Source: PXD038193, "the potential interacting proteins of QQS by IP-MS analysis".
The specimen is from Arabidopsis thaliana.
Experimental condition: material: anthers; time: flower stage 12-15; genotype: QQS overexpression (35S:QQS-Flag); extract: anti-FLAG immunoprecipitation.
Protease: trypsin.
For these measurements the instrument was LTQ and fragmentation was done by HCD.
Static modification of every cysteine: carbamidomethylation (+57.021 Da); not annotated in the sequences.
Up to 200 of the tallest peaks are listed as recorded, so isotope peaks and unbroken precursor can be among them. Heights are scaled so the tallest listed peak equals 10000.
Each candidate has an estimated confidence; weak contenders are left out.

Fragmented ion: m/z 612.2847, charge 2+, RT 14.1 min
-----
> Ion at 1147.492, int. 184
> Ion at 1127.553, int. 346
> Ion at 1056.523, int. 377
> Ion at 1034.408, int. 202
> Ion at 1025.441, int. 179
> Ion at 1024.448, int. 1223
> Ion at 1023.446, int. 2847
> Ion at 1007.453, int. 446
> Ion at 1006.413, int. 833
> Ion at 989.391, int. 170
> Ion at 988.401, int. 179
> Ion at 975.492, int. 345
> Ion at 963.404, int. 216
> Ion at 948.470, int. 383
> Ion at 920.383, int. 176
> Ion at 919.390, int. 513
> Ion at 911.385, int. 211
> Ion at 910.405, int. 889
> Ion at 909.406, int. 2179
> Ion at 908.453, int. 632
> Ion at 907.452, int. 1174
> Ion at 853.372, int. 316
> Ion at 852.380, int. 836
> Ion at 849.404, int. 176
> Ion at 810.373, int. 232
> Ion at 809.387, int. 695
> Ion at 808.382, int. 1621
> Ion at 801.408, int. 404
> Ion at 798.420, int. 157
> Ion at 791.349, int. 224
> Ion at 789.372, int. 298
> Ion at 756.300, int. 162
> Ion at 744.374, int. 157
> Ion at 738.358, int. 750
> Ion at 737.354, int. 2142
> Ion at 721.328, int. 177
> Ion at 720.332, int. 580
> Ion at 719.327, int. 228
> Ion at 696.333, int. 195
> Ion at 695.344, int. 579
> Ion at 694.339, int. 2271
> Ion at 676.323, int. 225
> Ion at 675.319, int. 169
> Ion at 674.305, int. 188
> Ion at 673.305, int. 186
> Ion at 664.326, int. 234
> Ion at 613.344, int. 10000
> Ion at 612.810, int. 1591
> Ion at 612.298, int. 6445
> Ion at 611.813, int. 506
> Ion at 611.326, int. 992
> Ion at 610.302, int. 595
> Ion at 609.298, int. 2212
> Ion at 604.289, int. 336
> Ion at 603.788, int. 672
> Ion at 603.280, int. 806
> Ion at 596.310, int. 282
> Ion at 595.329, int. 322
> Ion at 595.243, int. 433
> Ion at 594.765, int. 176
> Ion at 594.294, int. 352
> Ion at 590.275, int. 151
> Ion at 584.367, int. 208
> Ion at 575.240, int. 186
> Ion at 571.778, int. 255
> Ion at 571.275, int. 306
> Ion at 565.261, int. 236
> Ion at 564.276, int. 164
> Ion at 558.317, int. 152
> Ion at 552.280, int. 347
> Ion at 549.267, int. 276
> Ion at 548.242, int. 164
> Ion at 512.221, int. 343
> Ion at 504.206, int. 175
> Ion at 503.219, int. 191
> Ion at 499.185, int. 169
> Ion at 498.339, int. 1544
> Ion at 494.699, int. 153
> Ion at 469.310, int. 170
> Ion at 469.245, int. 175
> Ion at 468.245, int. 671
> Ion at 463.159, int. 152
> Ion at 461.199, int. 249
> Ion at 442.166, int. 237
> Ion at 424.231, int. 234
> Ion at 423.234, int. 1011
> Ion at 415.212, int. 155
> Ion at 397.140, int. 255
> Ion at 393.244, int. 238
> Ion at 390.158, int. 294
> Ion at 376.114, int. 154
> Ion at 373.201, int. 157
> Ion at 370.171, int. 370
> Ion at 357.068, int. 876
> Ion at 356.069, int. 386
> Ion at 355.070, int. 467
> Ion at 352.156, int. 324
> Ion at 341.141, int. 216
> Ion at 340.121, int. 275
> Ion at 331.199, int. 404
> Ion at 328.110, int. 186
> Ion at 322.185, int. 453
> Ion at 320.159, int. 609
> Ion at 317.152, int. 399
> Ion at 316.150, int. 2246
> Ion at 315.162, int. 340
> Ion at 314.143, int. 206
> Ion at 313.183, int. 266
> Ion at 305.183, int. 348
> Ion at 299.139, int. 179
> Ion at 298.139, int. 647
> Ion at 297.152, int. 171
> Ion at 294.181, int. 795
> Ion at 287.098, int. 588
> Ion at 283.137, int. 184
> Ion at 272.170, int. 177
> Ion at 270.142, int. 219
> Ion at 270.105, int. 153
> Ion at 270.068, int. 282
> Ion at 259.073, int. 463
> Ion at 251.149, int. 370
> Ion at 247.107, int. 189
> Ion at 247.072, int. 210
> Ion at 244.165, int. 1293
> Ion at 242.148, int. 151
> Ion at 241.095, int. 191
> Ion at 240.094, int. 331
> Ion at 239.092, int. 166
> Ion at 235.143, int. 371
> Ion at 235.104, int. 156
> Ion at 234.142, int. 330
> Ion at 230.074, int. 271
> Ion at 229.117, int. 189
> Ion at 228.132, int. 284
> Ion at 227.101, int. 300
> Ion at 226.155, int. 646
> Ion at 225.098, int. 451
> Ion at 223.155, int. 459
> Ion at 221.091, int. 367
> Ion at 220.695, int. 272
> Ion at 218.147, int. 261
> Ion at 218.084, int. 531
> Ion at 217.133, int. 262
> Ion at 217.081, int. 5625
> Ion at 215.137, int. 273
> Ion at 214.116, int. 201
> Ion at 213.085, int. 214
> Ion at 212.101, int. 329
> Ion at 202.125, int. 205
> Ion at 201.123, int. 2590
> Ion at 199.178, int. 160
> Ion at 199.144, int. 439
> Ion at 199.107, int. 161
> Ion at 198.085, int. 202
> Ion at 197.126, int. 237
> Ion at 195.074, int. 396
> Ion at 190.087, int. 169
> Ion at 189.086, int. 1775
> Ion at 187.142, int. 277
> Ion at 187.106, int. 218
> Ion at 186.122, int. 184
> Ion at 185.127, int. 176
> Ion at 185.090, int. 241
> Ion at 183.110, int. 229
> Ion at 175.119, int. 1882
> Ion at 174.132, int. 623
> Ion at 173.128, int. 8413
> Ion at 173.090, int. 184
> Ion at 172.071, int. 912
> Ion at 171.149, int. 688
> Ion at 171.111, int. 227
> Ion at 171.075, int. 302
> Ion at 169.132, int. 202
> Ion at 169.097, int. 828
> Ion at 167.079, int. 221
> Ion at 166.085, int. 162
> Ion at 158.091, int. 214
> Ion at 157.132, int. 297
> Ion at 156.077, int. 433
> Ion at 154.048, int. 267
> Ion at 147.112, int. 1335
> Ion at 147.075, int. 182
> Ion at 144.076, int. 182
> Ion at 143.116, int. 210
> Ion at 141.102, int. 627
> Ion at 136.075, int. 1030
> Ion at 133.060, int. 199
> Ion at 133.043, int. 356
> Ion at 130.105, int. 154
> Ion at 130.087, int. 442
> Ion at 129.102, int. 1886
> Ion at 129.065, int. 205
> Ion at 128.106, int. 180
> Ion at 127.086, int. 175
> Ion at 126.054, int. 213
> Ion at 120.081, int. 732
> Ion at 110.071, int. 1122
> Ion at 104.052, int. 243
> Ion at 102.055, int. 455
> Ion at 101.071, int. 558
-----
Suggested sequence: SLNGDQGETFR, very strong
Modified residues: none; Formula: C50H78N16O20; Calculated monoisotopic mass: 1222.5578 Da; Precursor error: -2.4 ppm; Intensity explained: 29%; Backbone bonds with an ion: 9 of 10; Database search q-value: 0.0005; Residues the ladder does not order: S1-L2
Labelled peaks: 173.128 a_2+; 1023.446 y_9+; 201.123 b_2+; 609.298 y_5+; 909.406 y_8+; 737.354 y_6+; 175.119 y_1+; 1024.448 y_9+ isotope; 423.234 y_3+; 910.405 y_8+ isotope; 852.380 y_7+; 1006.413 y_9-NH3+; 603.280 prec-H2O++; 738.358 y_6+ isotope; 120.081 imm F; 298.139 b_3-NH3+; 174.132 a_2+ isotope; 610.302 y_5+ isotope; 287.098 internal-NGD; 720.332 y_6-NH3+; 101.071 imm Q; 102.055 imm E; 322.185 y_2+; 552.280 y_4+; 512.221 y_9++; 315.162 b_3+; 183.110 b_2-H2O+; 158.091 y_1-NH3+; 202.125 b_2+ isotope; 503.219 y_9-H2O++; 299.139 b_3-NH3+ isotope; 297.152 b_3-H2O+